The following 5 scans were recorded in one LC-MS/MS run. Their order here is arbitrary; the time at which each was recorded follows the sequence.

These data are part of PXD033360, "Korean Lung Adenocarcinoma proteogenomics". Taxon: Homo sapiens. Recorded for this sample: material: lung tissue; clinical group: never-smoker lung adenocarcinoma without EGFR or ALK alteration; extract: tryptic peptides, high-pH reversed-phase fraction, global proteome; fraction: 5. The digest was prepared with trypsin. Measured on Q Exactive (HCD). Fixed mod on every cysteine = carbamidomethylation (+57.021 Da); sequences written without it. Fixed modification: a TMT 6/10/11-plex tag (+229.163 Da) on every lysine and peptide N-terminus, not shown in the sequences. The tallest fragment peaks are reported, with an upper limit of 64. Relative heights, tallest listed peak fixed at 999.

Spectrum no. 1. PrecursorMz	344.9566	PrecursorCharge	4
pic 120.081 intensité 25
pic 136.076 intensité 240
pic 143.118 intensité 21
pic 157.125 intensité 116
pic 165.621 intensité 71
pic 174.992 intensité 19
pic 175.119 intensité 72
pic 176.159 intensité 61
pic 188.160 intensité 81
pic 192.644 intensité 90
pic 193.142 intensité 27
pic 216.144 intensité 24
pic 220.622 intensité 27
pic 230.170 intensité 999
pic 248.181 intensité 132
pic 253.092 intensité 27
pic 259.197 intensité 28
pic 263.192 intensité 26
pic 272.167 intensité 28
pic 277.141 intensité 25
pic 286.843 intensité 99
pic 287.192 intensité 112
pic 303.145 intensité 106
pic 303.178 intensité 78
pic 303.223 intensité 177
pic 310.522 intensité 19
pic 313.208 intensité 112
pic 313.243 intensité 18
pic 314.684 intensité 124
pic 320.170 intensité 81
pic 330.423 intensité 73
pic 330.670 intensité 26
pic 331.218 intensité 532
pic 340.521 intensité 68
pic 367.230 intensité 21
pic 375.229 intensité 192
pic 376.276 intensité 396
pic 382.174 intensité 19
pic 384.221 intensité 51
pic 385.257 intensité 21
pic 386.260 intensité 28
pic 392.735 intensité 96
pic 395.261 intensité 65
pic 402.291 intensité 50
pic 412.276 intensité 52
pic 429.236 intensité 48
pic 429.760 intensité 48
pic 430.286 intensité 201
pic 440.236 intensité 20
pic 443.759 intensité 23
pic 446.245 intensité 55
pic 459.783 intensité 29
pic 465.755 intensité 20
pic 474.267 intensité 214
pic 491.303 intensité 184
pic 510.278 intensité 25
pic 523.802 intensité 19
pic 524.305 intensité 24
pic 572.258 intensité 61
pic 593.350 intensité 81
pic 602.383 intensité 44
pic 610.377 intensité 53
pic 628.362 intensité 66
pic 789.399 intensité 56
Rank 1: TVYRHDK (99%)
Assignments: 376.276 (y1), 491.303 (y2), 628.362 (y3), 314.684 (y3 2+), 392.735 (y4 2+), 474.267 (y5 2+), 523.802 (y6 2+), 331.218 (b1), 430.286 (b2), 593.350 (b3), 375.229 (b4 2+), 443.759 (b5 2+), 384.221 (y4-NH3 2+), 465.755 (y5-NH3 2+), 412.276 (b2-H2O), 303.223 (a1), 402.291 (a2), 253.092 (int HD), 320.170 (int YR), 572.258 (int YRHD), 136.076 (imm(Y)), 230.170 (intact tag), 524.305 (y6 2+ 13C)
Eluted at 60.3 min

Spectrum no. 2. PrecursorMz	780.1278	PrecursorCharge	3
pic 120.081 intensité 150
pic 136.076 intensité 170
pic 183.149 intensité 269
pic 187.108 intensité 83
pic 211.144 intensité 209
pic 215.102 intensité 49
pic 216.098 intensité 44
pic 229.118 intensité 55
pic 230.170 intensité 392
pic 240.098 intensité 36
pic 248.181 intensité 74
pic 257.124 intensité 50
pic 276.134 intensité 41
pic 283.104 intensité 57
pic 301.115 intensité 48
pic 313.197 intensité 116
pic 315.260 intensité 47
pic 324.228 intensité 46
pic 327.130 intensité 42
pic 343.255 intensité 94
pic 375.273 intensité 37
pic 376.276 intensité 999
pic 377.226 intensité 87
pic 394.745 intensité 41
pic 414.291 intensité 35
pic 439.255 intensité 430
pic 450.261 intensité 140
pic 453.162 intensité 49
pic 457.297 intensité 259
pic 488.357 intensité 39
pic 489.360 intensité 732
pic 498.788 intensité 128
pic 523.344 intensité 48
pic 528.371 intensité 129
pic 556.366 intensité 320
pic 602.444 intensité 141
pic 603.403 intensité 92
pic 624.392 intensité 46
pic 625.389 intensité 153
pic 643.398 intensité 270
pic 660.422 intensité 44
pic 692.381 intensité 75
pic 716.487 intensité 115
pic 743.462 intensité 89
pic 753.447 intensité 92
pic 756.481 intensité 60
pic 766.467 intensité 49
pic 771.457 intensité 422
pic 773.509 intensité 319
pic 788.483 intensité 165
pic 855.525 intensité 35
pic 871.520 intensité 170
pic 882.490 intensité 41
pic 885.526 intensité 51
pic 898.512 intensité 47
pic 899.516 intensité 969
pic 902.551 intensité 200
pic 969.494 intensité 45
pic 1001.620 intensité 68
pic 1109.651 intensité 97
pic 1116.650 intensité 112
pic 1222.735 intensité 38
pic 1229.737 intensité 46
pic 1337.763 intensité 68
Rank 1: LNVSQQPLLDVEGNLIK (99%)
Assignments: 376.276 (y1), 489.360 (y2), 602.444 (y3), 716.487 (y4), 773.509 (y5), 902.551 (y6), 1001.620 (y7), 1116.650 (y8), 1229.737 (y9), 343.255 (b1), 457.297 (b2), 556.366 (b3), 643.398 (b4), 771.457 (b5), 899.516 (b6), 1109.651 (b8), 1222.735 (b9), 1337.763 (b10), 756.481 (y5-NH3), 885.526 (y6-NH3), 625.389 (b4-H2O), 753.447 (b5-H2O), 882.490 (b6-NH3), 315.260 (a1), 528.371 (a3), 743.462 (a5), 871.520 (a6), 183.149 (int PL-CO), 187.108 (int VS), 211.144 (int PL), 215.102 (int DV), 216.098 (int SQ), 229.118 (int LD), 257.124 (int QQ), 283.104 (int EGN-H2O), 301.115 (int EGN), 324.228 (int PLL), 439.255 (int PLLD), 230.170 (intact tag)
Eluted at 165.9 min

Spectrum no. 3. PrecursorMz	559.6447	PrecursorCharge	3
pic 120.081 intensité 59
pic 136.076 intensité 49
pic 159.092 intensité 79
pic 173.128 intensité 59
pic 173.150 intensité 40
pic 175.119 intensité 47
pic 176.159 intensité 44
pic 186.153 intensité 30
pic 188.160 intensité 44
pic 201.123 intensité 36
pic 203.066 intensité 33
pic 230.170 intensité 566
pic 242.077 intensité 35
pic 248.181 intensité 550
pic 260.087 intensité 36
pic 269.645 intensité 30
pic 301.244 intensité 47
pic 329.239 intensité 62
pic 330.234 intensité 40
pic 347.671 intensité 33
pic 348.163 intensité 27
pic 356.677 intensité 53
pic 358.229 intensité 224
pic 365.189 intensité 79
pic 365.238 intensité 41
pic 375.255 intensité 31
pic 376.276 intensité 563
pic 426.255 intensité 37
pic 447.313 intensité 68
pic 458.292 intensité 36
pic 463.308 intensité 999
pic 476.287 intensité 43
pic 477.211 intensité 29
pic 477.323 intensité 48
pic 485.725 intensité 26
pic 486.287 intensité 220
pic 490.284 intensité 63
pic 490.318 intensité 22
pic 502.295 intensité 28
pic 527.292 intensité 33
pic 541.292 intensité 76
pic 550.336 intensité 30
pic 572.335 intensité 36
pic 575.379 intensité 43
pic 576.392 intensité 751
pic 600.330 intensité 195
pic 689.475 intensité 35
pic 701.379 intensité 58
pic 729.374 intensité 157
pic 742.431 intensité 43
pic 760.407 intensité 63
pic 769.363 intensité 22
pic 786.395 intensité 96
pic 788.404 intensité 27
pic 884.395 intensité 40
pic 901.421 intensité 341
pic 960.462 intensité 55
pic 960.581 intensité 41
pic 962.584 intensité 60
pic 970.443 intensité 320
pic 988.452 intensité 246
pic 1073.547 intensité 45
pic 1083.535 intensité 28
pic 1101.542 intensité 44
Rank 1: QQNEGDSIISK (99%)
Assignments: 376.276 (y1), 463.308 (y2), 576.392 (y3), 689.475 (y4), 358.229 (b1), 486.287 (b2), 600.330 (b3), 729.374 (b4), 786.395 (b5), 901.421 (b6), 988.452 (b7), 1101.542 (b8), 769.363 (b5-NH3), 884.395 (b6-NH3), 970.443 (b7-H2O), 1083.535 (b8-H2O), 330.234 (a1), 458.292 (a2), 572.335 (a3), 701.379 (a4), 960.462 (a7), 1073.547 (a8), 173.128 (int SI-CO), 201.123 (int SI), 203.066 (int DS), 242.077 (int GDS-H2O), 260.087 (int GDS), 230.170 (intact tag)
Eluted at 105.8 min

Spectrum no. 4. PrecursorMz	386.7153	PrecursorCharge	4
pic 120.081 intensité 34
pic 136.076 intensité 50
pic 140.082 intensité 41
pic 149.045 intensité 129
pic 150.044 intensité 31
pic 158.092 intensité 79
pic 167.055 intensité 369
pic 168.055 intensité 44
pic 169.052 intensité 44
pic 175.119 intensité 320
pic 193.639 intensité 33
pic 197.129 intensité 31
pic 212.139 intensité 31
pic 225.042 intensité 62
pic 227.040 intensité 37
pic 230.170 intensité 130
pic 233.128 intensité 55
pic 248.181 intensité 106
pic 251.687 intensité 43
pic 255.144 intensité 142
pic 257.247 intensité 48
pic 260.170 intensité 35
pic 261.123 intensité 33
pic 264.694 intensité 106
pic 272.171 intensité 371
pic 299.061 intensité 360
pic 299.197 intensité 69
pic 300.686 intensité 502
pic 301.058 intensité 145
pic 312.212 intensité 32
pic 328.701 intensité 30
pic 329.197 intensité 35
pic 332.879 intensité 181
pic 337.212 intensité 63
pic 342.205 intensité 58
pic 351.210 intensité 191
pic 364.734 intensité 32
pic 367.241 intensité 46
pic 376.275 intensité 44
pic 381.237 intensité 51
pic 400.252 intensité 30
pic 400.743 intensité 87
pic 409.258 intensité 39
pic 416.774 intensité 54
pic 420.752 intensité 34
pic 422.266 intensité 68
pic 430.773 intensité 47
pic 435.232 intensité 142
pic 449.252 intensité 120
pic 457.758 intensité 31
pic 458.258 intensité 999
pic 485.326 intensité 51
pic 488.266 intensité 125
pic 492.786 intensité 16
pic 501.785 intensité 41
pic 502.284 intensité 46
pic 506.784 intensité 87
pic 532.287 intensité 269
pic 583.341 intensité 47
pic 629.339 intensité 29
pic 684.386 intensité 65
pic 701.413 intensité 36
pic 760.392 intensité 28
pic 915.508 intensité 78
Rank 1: RVDTVDPPYPR (99%)
Assignments: 175.119 (y1), 272.171 (y2), 435.232 (y3), 532.287 (y4), 629.339 (y5), 193.639 (b1 2+), 300.686 (b3 2+), 701.413 (b4), 351.210 (b4 2+), 400.743 (b5 2+), 915.508 (b6), 458.258 (b6 2+), 506.784 (b7 2+), 158.092 (y1-NH3), 255.144 (y2-NH3), 583.341 (b3-NH3), 684.386 (b4-NH3), 342.205 (b4-H2O 2+), 449.252 (b6-H2O 2+), 233.128 (int PY-CO), 261.123 (int PY), 136.076 (imm(Y)), 230.170 (intact tag)
Eluted at 95.6 min

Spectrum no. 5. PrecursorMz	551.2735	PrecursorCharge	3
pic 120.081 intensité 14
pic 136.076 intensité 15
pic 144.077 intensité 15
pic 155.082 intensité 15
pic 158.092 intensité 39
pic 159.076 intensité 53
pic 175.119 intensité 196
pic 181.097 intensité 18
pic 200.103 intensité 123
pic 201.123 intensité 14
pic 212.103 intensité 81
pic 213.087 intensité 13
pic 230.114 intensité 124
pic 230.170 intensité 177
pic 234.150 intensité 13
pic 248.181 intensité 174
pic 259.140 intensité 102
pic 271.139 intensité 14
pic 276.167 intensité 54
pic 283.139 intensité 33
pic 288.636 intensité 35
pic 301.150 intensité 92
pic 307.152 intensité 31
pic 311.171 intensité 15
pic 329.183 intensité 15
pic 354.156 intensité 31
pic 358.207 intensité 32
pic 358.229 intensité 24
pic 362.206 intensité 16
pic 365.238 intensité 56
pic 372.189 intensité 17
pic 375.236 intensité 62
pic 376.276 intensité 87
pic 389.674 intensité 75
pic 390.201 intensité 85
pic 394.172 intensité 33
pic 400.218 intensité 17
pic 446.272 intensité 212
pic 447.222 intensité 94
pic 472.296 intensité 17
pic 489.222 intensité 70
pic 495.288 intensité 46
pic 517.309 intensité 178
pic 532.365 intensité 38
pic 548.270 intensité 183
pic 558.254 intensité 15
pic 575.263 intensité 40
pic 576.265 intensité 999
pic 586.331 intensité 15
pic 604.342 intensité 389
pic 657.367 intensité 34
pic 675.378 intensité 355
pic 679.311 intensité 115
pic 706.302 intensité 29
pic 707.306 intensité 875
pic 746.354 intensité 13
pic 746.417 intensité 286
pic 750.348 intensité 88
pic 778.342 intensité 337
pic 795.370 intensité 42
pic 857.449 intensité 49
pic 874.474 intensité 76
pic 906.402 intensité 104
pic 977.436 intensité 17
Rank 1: CGEMAQAASAAVTR (99%)
Assignments: 175.119 (y1), 276.167 (y2), 375.236 (y3), 446.272 (y4), 517.309 (y5), 604.342 (y6), 675.378 (y7), 746.417 (y8), 874.474 (y9), 390.201 (b1), 447.222 (b2), 576.265 (b3), 707.306 (b4), 778.342 (b5), 906.402 (b6), 977.436 (b7), 158.092 (y1-NH3), 259.140 (y2-NH3), 358.207 (y3-NH3), 586.331 (y6-H2O), 657.367 (y7-H2O), 857.449 (y9-NH3), 558.254 (b3-H2O), 362.206 (a1), 548.270 (a3), 679.311 (a4), 750.348 (a5), 159.076 (int AS), 200.103 (int AQ), 201.123 (int VT), 212.103 (int AAS-H2O), 230.114 (int AAS), 271.139 (int AQA), 301.150 (int AASA), 329.183 (int SAAV), 230.170 (intact tag)
Eluted at 108.4 min